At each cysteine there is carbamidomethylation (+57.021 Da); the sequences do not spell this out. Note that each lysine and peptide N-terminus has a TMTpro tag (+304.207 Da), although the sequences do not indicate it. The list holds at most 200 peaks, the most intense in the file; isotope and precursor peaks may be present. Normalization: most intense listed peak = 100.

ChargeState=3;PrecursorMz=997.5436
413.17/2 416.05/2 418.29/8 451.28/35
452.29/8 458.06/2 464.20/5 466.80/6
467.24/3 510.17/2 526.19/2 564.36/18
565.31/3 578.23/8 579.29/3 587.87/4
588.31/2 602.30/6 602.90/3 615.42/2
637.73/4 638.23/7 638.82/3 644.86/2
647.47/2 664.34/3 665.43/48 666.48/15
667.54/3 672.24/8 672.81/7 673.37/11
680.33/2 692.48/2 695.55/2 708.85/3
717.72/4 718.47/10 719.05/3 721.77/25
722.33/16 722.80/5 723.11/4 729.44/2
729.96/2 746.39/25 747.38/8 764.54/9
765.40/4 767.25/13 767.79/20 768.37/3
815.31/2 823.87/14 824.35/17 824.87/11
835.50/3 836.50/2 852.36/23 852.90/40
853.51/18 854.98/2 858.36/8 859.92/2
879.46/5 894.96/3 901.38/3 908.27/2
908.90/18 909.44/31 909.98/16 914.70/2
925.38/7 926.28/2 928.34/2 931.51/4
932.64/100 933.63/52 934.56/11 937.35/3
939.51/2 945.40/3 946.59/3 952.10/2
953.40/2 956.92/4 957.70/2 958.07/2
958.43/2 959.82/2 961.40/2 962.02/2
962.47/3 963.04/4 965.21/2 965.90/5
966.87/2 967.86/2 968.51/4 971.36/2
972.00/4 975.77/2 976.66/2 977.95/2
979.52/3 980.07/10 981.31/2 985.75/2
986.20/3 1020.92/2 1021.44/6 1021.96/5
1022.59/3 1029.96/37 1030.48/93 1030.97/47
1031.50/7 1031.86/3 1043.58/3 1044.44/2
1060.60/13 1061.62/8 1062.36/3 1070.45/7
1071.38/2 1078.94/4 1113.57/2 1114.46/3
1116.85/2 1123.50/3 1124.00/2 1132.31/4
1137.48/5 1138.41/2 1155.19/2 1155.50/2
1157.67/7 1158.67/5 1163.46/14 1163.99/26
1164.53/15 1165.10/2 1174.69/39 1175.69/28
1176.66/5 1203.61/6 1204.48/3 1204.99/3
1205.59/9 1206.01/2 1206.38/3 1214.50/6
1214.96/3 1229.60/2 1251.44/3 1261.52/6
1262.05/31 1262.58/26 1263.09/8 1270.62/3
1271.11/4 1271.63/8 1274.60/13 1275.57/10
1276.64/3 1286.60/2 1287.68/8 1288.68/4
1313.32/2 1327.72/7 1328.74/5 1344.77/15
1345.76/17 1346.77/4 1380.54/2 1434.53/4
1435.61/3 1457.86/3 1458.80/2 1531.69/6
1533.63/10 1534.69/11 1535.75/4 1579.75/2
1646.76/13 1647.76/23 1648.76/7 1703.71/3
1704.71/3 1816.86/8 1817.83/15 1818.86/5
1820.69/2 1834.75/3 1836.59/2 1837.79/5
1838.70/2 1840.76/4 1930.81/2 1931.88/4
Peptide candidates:
- LCPAPCEAACVLGINQPAVTIK: 0.99
Mods: only the fixed ones
Share of listed intensity explained: 48%
Bonds covered: 17 of 21
Taxon: Streptomyces formicae
Observed mass: 2989.609 Da
Residues the ladder does not order: P3-A4, P5-A8
Ion assignments: b1 418.29; y1 451.28; y1 isotope 452.29; y2 564.36; y2 isotope 565.31; b2 578.23; b2 isotope 579.29; y3 665.43; y3 isotope 666.48; y10++ 673.37; b4 746.39; b4 isotope 747.38; y4 764.54; y4 isotope 765.40; b11++ 767.79; b12++ 824.35; y5 835.50; y5 isotope 836.50; b13++ 852.90; b14++ 909.44; y6 932.64; y6 isotope 933.63; b16++ 1030.48; y7 1060.60; y7 isotope 1061.62; y8-NH3 1157.67; b19++ 1163.99; y8 1174.69; y8 isotope 1175.69; b8 1203.61; b8 isotope 1204.48; b20-H2O++ or b20-NH3++ 1205.59; b9 1274.60; b9 isotope 1275.57; y10 1344.77; b10 1434.53; b10 isotope 1435.61; y11 1457.86; y11 isotope 1458.80; b11 1533.63; b11 isotope 1534.69; b12 1646.76; b13 1703.71; b13 isotope 1704.71; b14 1816.86

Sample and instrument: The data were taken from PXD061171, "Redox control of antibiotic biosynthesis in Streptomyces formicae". Sample: Streptomyces formicae. Experimental condition: material: whole-cell biomass; medium: SFM agar; time: 5 days growth. The protein sample was treated with trypsin for digestion. MS/MS on Orbitrap Eclipse, fragmentation by CID. MS2 resolution: low (0.5 m/z tolerance).